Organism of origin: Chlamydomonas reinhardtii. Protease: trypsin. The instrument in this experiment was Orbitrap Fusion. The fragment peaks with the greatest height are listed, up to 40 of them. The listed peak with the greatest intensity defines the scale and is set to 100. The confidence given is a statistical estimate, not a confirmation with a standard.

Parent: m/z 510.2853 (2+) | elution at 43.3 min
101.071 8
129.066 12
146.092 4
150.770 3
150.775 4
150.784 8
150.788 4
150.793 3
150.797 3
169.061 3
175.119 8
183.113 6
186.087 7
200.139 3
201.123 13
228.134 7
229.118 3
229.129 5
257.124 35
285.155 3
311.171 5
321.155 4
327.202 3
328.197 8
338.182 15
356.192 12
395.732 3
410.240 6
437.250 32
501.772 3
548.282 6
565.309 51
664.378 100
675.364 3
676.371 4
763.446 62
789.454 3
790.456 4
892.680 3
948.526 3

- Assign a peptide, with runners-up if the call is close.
  AGQVVQVYR
Probability: 99%
Competing matches: none close

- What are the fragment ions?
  {"y1": 175.119, "y2": 338.182, "y3": 437.250, "y4": 565.309, "y5": 664.378, "y6": 763.446, "y8": 948.526, "b2": 129.066, "b3": 257.124, "b4": 356.192, "y2-NH3": 321.155, "y4-NH3": 548.282, "a2": 101.071, "a3": 229.129, "a4": 328.197, "p-NH3++": 501.772, "GQ internal": 186.087, "QV-CO internal": 200.139, "QV internal": 228.134, "GQV internal": 285.155, "QVV internal": 327.202}

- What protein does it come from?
  phosphoribosylformylglycinamidine synthase (CHLRE_08g364800v5, A8J3Y6), residues 82 to 90.